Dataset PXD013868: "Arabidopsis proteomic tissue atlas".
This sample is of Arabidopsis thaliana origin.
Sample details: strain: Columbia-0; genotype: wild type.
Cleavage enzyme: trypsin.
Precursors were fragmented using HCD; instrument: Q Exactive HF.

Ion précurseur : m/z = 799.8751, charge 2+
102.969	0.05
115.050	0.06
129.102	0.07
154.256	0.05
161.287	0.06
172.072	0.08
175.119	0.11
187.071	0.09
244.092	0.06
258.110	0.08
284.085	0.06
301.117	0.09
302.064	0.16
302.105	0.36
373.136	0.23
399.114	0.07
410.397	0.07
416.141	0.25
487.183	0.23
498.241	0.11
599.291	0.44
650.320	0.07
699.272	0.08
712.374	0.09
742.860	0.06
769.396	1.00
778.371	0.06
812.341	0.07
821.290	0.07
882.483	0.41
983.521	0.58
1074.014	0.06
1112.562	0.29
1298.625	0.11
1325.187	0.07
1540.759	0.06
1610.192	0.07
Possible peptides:
- [Carbamyl]-AGEDAETLGLTGHER 85%
Formula: C64H103N21O27 | Mass error: +1.5 ppm | Bond coverage: 12 of 14 | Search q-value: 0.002 | Measured neutral mass: 1597.736 Da
Fragment assignments:
- 769.396: y7
- 983.521: y9
- 599.291: y5
- 882.483: y8
- 1112.562: y10
- 416.141: b4
- 487.183: b5
- 373.136: int GEDA
- 1298.625: y12
- 175.119: y1
- 498.241: y4
- 187.071: int GE
- 712.374: y6
- 301.117: b3
- 172.072: b2
- 812.341: b8-H2O
- 742.860: y14²⁺
- 115.050: b1